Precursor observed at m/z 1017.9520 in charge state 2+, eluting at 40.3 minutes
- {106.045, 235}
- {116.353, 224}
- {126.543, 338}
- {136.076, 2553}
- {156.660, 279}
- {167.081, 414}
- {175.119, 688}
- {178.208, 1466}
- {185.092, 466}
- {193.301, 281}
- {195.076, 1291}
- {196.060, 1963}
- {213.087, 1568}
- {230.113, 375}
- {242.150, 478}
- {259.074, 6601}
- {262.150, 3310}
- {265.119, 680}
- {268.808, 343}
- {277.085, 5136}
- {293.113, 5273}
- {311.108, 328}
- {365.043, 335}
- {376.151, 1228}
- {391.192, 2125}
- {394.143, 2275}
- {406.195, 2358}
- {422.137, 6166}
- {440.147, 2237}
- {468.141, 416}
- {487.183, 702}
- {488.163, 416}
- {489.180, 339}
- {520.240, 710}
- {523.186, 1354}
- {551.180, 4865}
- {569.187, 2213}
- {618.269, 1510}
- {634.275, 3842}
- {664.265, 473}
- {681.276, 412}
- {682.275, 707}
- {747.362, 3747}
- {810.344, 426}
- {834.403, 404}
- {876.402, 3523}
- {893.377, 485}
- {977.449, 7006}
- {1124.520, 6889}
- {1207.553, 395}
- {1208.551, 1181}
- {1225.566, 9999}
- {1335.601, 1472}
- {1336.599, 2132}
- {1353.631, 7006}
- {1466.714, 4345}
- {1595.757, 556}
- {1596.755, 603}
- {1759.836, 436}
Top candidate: EM(+15.99)YELQTFTELNEESR
Assignment confidence: 99%
Not ruled out: none found
Modified residues: oxidation on M2; Share of listed intensity explained: 88%; Cleavages seen: 14 of 15; Precursor neutral mass: 2033.889 Da
Assigned peaks: 1225.566 is y10, 977.449 is y8, 1353.631 is y11, 1124.520 is y9, 259.074 is b2-H2O, 422.137 is b3-H2O, 293.113 is internal-YE, 277.085 is b2, 551.180 is b4-H2O, 1466.714 is y12, 634.275 is y5, 747.362 is y6, 876.402 is y7, 262.150 is y2, 136.076 is imm Y, 406.195 is internal-YEL, 440.147 is b3, 569.187 is b4, 1336.599 is y11-NH3, 391.192 is y3, 213.087 is b2-CH4SO, 618.269 is b5-CH4SO, 1335.601 is y11-H2O, 376.151 is b3-CH4SO, 1208.551 is y10-NH3, 520.240 is y4, 682.275 is b5, 175.119 is y1, 265.119 is internal-YE-CO, 1596.755 is y13 isotope, 1595.757 is y13, 893.377 is b7-H2O, 242.150 is internal-LQ, 664.265 is b5-H2O, 810.344 is b6, 1207.553 is y10-H2O, 230.113 is internal-QT, 311.108 is internal-M(+15.99)Y

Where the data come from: Recorded for this sample: run type: standard; material: synthetic tryptic peptide pool. These are HCD spectra acquired on Orbitrap Fusion ETD. Material: synthetic peptides.